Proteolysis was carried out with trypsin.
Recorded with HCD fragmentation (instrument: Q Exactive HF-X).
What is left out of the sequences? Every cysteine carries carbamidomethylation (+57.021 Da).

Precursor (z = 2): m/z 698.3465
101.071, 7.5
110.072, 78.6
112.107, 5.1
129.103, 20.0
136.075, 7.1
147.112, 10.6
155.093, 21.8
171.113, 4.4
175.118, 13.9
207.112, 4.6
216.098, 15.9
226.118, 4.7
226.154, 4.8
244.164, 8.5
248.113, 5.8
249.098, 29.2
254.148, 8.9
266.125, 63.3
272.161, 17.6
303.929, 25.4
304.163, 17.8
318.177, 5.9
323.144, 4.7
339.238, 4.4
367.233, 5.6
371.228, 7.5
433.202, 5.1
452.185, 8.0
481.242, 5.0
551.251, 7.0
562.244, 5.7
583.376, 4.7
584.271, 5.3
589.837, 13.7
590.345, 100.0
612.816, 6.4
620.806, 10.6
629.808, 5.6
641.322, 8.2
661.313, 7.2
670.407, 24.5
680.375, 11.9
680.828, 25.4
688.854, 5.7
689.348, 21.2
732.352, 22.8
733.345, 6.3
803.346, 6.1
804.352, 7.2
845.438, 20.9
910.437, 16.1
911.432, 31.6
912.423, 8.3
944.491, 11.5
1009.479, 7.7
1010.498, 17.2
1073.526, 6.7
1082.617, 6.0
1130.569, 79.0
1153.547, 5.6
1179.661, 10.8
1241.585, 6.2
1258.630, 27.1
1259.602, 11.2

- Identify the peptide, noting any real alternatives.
  HQGEVLAVEEER (0.99)

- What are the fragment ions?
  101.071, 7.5 Q immonium
110.072, 78.6 H immonium
112.107, 5.1 none
129.103, 20.0 none
136.075, 7.1 none
147.112, 10.6 none
155.093, 21.8 none
171.113, 4.4 internal AV
175.118, 13.9 y1
207.112, 4.6 none
216.098, 15.9 none
226.118, 4.7 none
226.154, 4.8 none
244.164, 8.5 none
248.113, 5.8 b2-H2O
249.098, 29.2 b2-NH3
254.148, 8.9 none
266.125, 63.3 b2
272.161, 17.6 none
303.929, 25.4 none
304.163, 17.8 y2
318.177, 5.9 none
323.144, 4.7 b3
339.238, 4.4 none
367.233, 5.6 none
371.228, 7.5 none
433.202, 5.1 y3
452.185, 8.0 b4
481.242, 5.0 none
551.251, 7.0 b5
562.244, 5.7 y4
583.376, 4.7 none
584.271, 5.3 none
589.837, 13.7 none
590.345, 100.0 none
612.816, 6.4 none
620.806, 10.6 y11-H2O++
629.808, 5.6 y11++
641.322, 8.2 none
661.313, 7.2 y5
670.407, 24.5 none
680.375, 11.9 none
680.828, 25.4 none
688.854, 5.7 none
689.348, 21.2 prec-H2O++
732.352, 22.8 y6
733.345, 6.3 none
803.346, 6.1 none
804.352, 7.2 none
845.438, 20.9 y7
910.437, 16.1 none
911.432, 31.6 none
912.423, 8.3 none
944.491, 11.5 y8
1009.479, 7.7 none
1010.498, 17.2 none
1073.526, 6.7 y9
1082.617, 6.0 none
1130.569, 79.0 y10
1153.547, 5.6 none
1179.661, 10.8 none
1241.585, 6.2 y11-NH3
1258.630, 27.1 y11
1259.602, 11.2 none

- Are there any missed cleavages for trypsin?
  No site was missed.

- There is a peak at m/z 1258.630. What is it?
  mz=1258.630; ion=y11; description=the last 11 residues (QGEVLAVEEER), charge 1+

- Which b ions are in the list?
  b2, b3, b4 and b5.